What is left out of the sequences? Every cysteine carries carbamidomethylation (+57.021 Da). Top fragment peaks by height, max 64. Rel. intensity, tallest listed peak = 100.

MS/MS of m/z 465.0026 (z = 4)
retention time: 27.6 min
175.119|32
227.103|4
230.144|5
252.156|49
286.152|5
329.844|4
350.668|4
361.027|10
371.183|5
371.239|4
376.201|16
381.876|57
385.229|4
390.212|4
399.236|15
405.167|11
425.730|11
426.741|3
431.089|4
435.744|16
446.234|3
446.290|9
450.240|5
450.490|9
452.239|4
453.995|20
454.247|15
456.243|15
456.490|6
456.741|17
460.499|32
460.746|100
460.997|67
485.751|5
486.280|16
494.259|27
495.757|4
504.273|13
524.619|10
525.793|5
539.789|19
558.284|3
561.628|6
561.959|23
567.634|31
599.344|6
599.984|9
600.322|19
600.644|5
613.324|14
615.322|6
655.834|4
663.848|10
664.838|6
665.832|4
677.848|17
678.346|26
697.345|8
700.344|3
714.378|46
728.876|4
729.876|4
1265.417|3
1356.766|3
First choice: REILSDRHAFETARR
Conf.: firm, 99%
Modified residues: none
Molecular formula: C78H129N29O24
Theoretical neutral mass: 1855.9765 Da
Explained intensity: 72%
Bond coverage: 11 of 14
Source protein: Serine/threonine-protein phosphatase 1 regulatory subunit 10 (PPP1R10, Q96QC0)
Neutral mass: 1855.981 Da
Order not fixed by the main ion series: L4-S5, T12-R14
Explained peaks:
- y1 +R, 175.12
- y4^2+ +TAR, 252.16
- y6^2+ +FE, 390.21
- y7^2+ +A, 425.73
- y8^2+ +H, 494.26
- y8^3+, 329.84
- y9^3+ +R, 381.88
- y12^2+ +LSD, 729.88
- y13^3+ +I, 524.62
- y14^3+ +E, 567.63
- b2 +RE, 286.15
- b3 +I, 399.24
- b5 +LS, 599.34
- b6 +D, 714.38
- b7^2+ +R, 435.74
- b8^2+ +H, 504.27
- b9^2+ +A, 539.79
- b10^2+ +F, 613.32
- b11^2+ +E, 677.85
- b11^3+, 452.24
- b14^3+ +TAR, 561.63
- y3-17, 385.23
- y4-17, 486.28
- y5-17, 615.32
- y8-17^2+, 485.75
- b6-17, 697.35
- b7-18^2+, 426.74
- b8-17^2+, 495.76
- a3, 371.24
- p-18^4+, 460.50
- p-17^4+, 460.75
- p-17^4+ isotope, 461.00
- b11^2+ isotope, 678.35

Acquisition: This one is from Homo sapiens. Sample details: strain: U2OS; extract: His10-SUMO-2 conjugate purification (denaturing). Proteins were digested with trypsin. MS/MS fragmentation: HCD.